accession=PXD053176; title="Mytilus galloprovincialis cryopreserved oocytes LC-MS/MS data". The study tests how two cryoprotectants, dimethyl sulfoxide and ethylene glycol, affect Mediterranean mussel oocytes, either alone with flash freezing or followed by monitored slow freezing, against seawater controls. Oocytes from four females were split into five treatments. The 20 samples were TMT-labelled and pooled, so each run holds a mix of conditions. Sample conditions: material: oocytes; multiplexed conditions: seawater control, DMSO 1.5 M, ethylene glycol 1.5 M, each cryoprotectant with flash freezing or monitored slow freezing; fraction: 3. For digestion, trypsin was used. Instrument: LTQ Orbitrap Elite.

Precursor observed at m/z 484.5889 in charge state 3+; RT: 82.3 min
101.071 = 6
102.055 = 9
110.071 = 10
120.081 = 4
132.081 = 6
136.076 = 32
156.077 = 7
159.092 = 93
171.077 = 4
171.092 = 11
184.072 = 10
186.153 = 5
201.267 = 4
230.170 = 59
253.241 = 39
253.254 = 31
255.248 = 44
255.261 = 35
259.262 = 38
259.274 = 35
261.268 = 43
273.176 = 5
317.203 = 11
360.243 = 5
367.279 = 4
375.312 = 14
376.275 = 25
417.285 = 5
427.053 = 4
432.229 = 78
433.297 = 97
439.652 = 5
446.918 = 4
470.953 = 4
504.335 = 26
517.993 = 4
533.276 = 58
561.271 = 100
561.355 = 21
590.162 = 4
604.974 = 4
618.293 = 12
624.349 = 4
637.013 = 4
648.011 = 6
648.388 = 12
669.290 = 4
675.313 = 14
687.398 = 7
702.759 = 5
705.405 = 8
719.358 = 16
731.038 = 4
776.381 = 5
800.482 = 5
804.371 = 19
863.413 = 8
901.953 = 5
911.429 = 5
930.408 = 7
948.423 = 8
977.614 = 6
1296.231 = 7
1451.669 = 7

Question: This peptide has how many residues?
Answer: 10 residues.

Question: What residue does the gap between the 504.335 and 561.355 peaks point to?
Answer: They sit 57.020 apart, and that matches glycine (G) (residue mass 57.021).

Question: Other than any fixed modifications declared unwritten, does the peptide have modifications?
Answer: Yes. The peptide carries the following: a TMT 6/10/11-plex tag on the N-terminus and a TMT 6/10/11-plex tag on K10.

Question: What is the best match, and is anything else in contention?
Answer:
1. [TMT6plex]-SDEWGSGAGK[TMT6plex] [0.99]

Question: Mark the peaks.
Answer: 102.055 (Imm-E), 159.092 (Imm-W), 230.170 (whole tag), 317.203 (b_1), 376.275 (y_1), 432.229 (b_2), 433.297 (y_2), 504.335 (y_3), 533.276 (a_3), 561.271 (b_3), 561.355 (y_4), 648.388 (y_5), 687.398 (y_6-H2O), 705.405 (y_6), 776.381 (a_5), 804.371 (b_5), 930.408 (b_7-H2O), 948.423 (b_7)

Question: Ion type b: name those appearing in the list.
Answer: b1, b2, b3, b5 and b7.

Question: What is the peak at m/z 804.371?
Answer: You are looking at b_5 at m/z 804.371, which corresponds to the first 5 residues (SDEWG), charge 1+.